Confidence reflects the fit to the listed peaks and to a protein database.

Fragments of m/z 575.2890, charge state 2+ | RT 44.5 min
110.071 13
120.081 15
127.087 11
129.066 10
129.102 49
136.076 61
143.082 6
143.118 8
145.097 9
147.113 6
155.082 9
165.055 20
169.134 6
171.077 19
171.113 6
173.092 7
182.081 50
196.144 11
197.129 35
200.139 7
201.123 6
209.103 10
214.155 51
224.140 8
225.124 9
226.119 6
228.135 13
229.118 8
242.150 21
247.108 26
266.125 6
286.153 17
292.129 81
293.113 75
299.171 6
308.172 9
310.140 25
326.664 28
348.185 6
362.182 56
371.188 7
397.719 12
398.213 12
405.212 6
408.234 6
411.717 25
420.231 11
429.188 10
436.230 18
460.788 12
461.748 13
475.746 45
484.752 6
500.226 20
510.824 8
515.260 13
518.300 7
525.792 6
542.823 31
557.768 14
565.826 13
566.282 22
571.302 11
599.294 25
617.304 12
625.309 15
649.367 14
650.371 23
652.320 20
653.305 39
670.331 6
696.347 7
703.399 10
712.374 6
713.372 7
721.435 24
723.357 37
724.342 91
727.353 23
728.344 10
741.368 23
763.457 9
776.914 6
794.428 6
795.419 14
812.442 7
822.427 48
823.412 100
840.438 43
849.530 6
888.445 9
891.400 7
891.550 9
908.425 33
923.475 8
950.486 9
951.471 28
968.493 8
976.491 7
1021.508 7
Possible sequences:
#1 QLYQHAVQY | 99%
Molecular formula: C53H76N14O15 | Monoisotopic mass: 1148.5615 Da | Error: +1.7 ppm | Backbone bonds with an ion: 8 of 8 | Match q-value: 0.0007
Labelled peaks:
823.412 b(7)-NH3
724.342 b(6)-NH3
292.129 y(2)-H2O
293.113 y(2)-NH3
136.076 Imm-Y
362.182 b(6)-H2O^2+
214.155 a(2)
182.081 y(1)
822.427 b(7)-H2O
475.746 b(8)-H2O^2+
840.438 b(7)
653.305 b(5)-NH3
723.357 b(6)-H2O
908.425 y(7)
951.471 b(8)-NH3
326.664 b(5)-H2O^2+
411.717 b(7)-H2O^2+
310.140 y(2)
741.368 b(6)
566.282 precursor-H2O^2+
242.150 b(2)
652.320 b(5)-H2O
500.226 int. YQHA
436.230 int. QHAV
110.071 Imm-H
515.260 b(4)-H2O
228.135 int. VQ
617.304 y(5)
209.103 int. HA
429.188 int. YQH
308.172 int. HAV
225.124 b(2)-NH3
950.486 b(8)-H2O
143.118 int. AV-CO
968.493 b(8)
224.140 b(2)-H2O
713.372 a(6)
812.442 a(7)
891.400 y(7)-NH3
1021.508 y(8)
200.139 int. VQ-CO
371.188 b(6)^2+
171.113 int. AV
405.212 b(3)
484.752 b(8)^2+
670.331 b(5)
266.125 int. QH
299.171 int. AVQ

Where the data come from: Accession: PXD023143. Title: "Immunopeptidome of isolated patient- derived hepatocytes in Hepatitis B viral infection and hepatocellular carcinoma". Sample source (organism): Homo sapiens. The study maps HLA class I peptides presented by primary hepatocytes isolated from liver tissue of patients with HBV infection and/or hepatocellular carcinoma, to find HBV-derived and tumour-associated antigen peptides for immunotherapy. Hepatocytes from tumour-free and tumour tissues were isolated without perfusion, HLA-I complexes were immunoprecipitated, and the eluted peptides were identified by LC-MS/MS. The peptides under study were measured in the absence of a protease digestion step. Acquired on Orbitrap Fusion Lumos with HCD.